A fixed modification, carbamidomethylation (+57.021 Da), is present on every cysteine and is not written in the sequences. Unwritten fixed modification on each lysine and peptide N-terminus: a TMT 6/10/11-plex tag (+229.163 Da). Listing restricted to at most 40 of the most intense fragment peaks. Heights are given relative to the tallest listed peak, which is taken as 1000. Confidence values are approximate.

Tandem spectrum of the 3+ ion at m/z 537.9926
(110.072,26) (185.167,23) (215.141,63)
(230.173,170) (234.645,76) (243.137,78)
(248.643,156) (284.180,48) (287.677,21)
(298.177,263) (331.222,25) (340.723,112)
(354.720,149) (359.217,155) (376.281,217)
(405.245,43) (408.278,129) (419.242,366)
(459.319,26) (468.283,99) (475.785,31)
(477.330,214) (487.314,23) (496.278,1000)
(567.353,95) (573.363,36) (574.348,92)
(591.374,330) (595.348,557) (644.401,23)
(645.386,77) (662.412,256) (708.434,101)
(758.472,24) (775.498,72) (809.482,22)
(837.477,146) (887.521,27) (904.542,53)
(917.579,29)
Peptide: EHVIELANTK (0.99)
Formula: C66[13C]8H124N16[15N]2O21
Monoisotopic mass: 1610.9398 Da
Precursor error: +10.0 ppm
Intensity explained: 91%
Bonds covered: 9 of 9
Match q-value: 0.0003
Species: Desulfitobacterium hafniense
Measured neutral mass: 1610.956 Da
Order taken from the database: none
Fragment ions:
y1	376.281
y2	477.330
y3	591.374
y4	662.412
y5	775.498
y6	904.542
b1	359.217
b2	496.278
b2++	248.643
b3	595.348
b3++	298.177
b4	708.434
b4++	354.720
b5	837.477
b5++	419.242
b6++	475.785
y2-H2O	459.319
y3-H2O	573.363
y3-NH3	574.348
y3-NH3++	287.677
y4-H2O	644.401
y4-NH3	645.386
y5-NH3	758.472
y6-NH3	887.521
a1	331.222
a2	468.283
a3	567.353
a5	809.482
internal-IE-CO	215.141
internal-IE	243.137
immonium H	110.072
cleaved tag	230.173

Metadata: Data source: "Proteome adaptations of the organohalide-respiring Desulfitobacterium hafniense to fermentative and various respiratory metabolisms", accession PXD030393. The sample is from Desulfitobacterium hafniense DCB-2. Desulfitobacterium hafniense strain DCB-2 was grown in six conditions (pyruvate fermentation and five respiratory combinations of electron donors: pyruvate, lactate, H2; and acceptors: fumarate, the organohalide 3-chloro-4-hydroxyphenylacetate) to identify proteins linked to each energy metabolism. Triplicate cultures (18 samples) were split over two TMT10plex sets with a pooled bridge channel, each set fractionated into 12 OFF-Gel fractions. The sample: strain: DCB-2; material: cells; extract: OFF-Gel peptide fraction; fraction: 05. Protease for the digest: trypsin. The instrument was Orbitrap Fusion Lumos, and the fragmentation method was HCD.